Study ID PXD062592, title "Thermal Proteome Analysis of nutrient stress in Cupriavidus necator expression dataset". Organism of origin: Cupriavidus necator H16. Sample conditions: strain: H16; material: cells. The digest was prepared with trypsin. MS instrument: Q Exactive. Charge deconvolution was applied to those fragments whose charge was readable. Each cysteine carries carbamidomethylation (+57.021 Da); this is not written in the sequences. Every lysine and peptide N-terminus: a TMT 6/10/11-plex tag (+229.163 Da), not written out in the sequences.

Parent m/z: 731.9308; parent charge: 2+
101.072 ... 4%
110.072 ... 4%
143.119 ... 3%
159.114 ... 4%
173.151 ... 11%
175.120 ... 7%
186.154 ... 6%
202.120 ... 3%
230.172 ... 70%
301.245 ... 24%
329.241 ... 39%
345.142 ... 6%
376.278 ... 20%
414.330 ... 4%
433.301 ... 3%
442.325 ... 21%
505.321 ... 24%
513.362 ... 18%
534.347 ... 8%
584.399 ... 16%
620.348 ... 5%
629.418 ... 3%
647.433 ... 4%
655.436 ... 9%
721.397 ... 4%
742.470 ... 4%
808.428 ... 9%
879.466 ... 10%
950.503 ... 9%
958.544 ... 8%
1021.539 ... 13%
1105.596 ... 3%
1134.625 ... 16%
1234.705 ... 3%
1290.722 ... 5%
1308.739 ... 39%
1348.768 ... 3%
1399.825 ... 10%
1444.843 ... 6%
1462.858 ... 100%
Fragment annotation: y1 376.28 | y2 505.32 | y3 620.35 | y4 721.40 | y5 808.43 | y6 879.47 | y7 950.50 | y8 1021.54 | y9 1134.63 | b1 329.24 | b2 442.33 | b3 513.36 | b4 584.40 | b5 655.44 | b6 742.47 | b8 958.54 | a1 301.25 | a2 414.33 | prec 1462.86 | cleaved tag 230.17
Peptide call: VIAAASTDEK (prob. 0.99)
PTMs: only the fixed ones | Mass error: +1.8 ppm | Intensity explained: 76%